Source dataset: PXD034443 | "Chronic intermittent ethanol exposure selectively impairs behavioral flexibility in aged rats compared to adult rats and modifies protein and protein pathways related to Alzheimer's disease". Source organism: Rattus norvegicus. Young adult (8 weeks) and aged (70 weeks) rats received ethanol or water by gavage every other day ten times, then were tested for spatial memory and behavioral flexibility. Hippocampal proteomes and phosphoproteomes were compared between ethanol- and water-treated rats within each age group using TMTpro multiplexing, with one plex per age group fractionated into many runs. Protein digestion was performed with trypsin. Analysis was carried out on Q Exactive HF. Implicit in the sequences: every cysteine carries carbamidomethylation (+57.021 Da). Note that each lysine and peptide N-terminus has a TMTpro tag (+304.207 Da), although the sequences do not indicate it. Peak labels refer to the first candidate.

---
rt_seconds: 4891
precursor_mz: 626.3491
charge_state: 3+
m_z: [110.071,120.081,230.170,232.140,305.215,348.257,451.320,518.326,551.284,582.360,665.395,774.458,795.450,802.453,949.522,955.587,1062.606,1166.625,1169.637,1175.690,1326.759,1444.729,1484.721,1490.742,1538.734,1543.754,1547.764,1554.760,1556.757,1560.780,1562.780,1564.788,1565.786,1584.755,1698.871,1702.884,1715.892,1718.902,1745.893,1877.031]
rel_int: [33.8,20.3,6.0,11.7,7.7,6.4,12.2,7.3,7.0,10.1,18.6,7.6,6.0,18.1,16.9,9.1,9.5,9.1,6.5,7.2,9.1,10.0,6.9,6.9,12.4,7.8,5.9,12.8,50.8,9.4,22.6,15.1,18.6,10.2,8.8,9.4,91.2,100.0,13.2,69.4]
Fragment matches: no ion series assigned
Putative peptide: unidentified
Observed mass: 1876.025 Da